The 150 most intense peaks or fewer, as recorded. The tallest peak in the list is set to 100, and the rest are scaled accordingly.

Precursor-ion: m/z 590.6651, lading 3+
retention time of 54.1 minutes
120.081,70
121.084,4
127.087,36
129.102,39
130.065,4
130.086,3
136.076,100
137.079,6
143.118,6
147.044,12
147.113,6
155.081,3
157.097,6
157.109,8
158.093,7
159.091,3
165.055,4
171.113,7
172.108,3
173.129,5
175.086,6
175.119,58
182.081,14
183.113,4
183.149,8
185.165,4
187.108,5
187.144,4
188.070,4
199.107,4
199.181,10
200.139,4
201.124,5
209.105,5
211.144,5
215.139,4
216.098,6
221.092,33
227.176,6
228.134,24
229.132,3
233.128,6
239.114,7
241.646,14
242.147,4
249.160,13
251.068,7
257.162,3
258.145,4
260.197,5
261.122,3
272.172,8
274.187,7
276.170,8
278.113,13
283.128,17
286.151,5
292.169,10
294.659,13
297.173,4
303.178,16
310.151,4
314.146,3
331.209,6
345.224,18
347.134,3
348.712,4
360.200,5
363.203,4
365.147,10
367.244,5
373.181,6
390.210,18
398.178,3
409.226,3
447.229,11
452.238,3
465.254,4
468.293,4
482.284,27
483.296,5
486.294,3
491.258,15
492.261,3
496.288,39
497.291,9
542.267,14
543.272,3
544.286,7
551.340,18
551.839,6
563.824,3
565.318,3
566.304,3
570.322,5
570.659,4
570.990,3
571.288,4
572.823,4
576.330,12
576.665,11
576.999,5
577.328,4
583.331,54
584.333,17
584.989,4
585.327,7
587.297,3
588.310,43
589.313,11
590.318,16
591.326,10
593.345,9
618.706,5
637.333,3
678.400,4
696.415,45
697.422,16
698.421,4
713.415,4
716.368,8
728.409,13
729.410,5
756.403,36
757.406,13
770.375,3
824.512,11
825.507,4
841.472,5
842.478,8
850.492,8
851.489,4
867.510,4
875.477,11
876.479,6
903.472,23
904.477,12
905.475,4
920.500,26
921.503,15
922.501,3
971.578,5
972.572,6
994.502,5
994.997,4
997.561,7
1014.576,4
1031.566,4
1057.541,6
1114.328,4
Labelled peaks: {"120.081": "imm F", "121.084": "imm F M+1", "136.076": "imm Y", "137.079": "imm Y M+1", "143.118": "internal-AV-CO", "157.109": "y1-H2O", "158.093": "y1-NH3", "171.113": "internal-AV", "175.119": "y1", "183.149": "internal-PL-CO", "187.144": "internal-LT-CO", "209.105": "internal-HA", "211.144": "internal-PL", "215.139": "internal-LT", "233.128": "internal-PY-CO", "239.114": "internal-TH", "241.646": "y4++", "242.147": "y4++ M+1", "257.162": "y2-NH3", "261.122": "internal-PY", "274.187": "y2", "292.169": "y5++", "297.173": "b5++", "310.151": "internal-THA", "345.224": "y3", "348.712": "y6++", "367.244": "b3", "452.238": "b7++", "465.254": "y4-NH3", "468.293": "a4", "482.284": "y4", "496.288": "b4", "497.291": "b4 M+1", "565.318": "y5-H2O", "566.304": "y5-NH3", "583.331": "y5", "584.333": "y5 M+1", "584.989": "p-NH3+++", "585.327": "b9-H2O++", "593.345": "b5", "678.400": "y6-H2O", "696.415": "y6", "697.422": "y6 M+1", "698.421": "y6 M+2", "728.409": "a6", "729.410": "a6 M+1", "756.403": "b6", "757.406": "b6 M+1", "850.492": "y7-NH3", "851.489": "y7-NH3 M+1", "867.510": "y7", "875.477": "a7", "876.479": "a7 M+1", "903.472": "b7", "904.477": "b7 M+1", "905.475": "b7 M+2", "997.561": "y8-NH3", "1014.576": "y8", "1057.541": "b8-NH3"}
Candidate: RPLEPYFK[Carbamyl]LTHAVR (fairly confident)
Formula: C82H128N24O20
Theoretical neutral mass: 1768.9737 Da
Precursor mass error: -0.1 ppm
Matched intensity: 50%
Bonds covered: 11 of 13
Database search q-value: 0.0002
Source protein: Proteasome 26S non-ATPase subunit 3 (PTSG_02100, F2U2M6)
Position in protein: 317-330
Organism: Salpingoeca rosetta
Order taken from the database: R1-L3

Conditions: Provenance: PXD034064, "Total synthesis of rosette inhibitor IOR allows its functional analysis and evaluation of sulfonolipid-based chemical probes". Photoaffinity probe (7.5 µM) labelling with UV crosslinking, then click chemistry to biotin-TAMRA. Streptavidin enrichment with on-bead trypsin/Lys-C digestion, or in-gel digestion. Nano-LC on a 50 cm C18 column, DDA on Q Exactive Plus/HF. Digestion protease: trypsin.